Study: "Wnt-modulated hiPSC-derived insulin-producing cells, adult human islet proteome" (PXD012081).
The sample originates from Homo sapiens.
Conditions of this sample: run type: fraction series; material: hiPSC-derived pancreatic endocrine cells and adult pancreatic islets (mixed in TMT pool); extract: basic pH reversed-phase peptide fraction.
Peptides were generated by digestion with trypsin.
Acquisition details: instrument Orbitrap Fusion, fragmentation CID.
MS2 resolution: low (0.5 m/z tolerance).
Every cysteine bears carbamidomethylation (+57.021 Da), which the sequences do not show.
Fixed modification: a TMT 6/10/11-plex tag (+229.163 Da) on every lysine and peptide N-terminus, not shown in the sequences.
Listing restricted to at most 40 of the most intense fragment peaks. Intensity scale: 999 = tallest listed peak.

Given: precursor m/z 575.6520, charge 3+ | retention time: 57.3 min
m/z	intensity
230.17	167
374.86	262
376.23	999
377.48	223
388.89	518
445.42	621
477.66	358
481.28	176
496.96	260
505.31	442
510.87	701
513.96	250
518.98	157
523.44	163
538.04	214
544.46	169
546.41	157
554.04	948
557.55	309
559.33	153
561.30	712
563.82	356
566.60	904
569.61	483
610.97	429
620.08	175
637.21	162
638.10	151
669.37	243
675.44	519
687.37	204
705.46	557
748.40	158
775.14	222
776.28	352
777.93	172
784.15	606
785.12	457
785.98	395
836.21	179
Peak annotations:
- y1, 376.23
- y2, 505.31
- y4, 705.46
- b4, 776.28
- b4 2+, 388.89
- b5 2+, 445.42
- b6 2+, 510.87
- b8 2+, 610.97
- b9 2+, 675.44
- y3-NH3, 559.33
- y4-H2O, 687.37
- a4, 748.40
- precursor-H2O 3+, 569.61
Call: RNFELMEAEK
Confidence: 99%
PTMs: only the fixed ones
Theoretical neutral mass: 1723.9333 Da
Error: +0.5 ppm
Cleavages seen: 5 of 9
Protein: Erlin-1 (ERLIN1, O75477)
Location: 183-192
Neutral mass: 1723.934 Da
Order not shown by the fragments: R1-E4, E7-A8